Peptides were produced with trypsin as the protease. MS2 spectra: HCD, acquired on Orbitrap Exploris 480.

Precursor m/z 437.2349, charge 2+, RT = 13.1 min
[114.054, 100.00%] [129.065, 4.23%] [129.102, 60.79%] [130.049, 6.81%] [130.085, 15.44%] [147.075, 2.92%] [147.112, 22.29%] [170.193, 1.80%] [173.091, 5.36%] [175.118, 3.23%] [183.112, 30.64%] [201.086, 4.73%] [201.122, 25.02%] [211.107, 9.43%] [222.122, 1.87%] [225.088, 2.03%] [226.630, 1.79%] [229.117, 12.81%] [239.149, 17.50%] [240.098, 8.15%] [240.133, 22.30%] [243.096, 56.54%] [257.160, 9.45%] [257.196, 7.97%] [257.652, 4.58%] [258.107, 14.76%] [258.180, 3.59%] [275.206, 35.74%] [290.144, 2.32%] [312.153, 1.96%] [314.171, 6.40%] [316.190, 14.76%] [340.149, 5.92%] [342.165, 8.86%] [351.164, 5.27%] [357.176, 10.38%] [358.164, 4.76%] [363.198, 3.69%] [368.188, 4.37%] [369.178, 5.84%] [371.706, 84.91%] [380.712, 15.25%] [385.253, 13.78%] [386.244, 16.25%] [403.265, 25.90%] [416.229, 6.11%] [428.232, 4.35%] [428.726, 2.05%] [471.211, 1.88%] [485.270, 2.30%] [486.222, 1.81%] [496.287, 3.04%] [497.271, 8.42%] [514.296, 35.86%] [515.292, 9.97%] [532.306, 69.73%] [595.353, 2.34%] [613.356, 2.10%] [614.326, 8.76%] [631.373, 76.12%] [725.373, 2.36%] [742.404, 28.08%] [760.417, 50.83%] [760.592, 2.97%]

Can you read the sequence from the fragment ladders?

From precursor m/z 437.2349 and charge 2+, the neutral mass comes to 872.455 Da.

y-ion series, C-terminus onward, starting at 19.018 (water plus a proton):
y1 147.112: +128.094 = K
y2 275.206: +128.094 = K
y3 403.265: +128.059 = Q
y4 532.306: +129.041 = E
y5 631.373: +99.067 = V
y6 760.417: +129.044 = E
The gap from the last y ion to the whole peptide (MH+) is 113.05, which corresponds to A with the terminal +42.01

b ladder as read from the N-terminus, with a proton (1.007) as the base:
b1 114.054: +113.047 = A with the terminal +42.01
b2 243.096: +129.042 = E
b3 342.165: +99.069 = V
b4 471.211: +129.046 = E
Remainder from the last b ion to MH+ minus water: 384.24 = unidentified residues

Result: (ac)-AEVEQKK, 872.460 Da (calculated).

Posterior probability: 0.99
Peak labels:
| m/z | ion |
|---|---|
| 147.112 | y1 |
| 275.206 | y2 |
| 403.265 | y3 |
| 532.306 | y4 |
| 631.373 | y5 |
| 316.190 | y5^2+ |
| 760.417 | y6 |
| 380.712 | y6^2+ |
| 114.054 | b1 |
| 243.096 | b2 |
| 342.165 | b3 |
| 471.211 | b4 |
| 129.102 | y1-18 |
| 130.085 | y1-17 |
| 257.196 | y2-18 |
| 258.180 | y2-17 |
| 385.253 | y3-18 |
| 514.296 | y4-18 |
| 257.652 | y4-18^2+ |
| 742.404 | y6-18 |
| 371.706 | y6-18^2+ |
| 225.088 | b2-18 |
| 314.171 | a3 |
| 428.232 | precursor-18^2+ |
| 428.726 | precursor-17^2+ |
| 201.122 | EV-28 internal |
| 211.107 | EV-18 internal |
| 229.117 | EV internal |
| 240.098 | EQ-18 internal |
| 257.160 | QK internal |
| 258.107 | EQ internal |
| 357.176 | VEQ internal |
| 485.270 | VEQK internal |